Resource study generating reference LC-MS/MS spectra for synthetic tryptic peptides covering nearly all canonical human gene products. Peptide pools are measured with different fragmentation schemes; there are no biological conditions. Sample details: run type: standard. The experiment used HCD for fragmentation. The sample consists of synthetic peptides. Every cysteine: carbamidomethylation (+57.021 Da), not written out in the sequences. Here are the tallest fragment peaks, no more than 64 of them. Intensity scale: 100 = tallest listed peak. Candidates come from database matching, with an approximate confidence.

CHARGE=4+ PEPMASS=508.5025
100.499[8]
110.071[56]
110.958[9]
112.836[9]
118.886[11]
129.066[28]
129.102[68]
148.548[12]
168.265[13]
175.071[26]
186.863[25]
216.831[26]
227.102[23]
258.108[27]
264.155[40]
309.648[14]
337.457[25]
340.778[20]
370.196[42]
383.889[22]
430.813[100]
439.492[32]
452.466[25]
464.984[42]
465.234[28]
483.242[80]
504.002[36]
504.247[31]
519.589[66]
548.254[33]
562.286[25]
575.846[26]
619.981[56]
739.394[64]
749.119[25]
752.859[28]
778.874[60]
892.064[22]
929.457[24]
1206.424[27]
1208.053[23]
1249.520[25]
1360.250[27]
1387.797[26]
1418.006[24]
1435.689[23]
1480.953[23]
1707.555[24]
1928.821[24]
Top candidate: SSTAKPEVEHPEPDHSKR (90%)
Calculated monoisotopic mass: 2029.9817 Da
Mass error: -0.4 ppm
Intensity explained: 45%
Precursor neutral mass: 2029.981 Da
Residues whose order the peaks leave open: T3-A4, P6-E9, P11-E12, P13-D14, H15-R18
Matched peaks: {"H immonium": 110.071, "b2": 175.071, "internal PE": 227.102, "b3-H2O": 258.108, "y4++": 264.155, "y6++": 370.196, "y16++++": 464.984, "b9++": 465.234, "y8++": 483.242, "precursor-H2O++++": 504.002, "precursor-NH3++++": 504.247, "y13+++": 519.589, "y14+++": 562.286, "y6": 739.394, "b14++": 752.859, "y13++": 778.874, "b9": 929.457}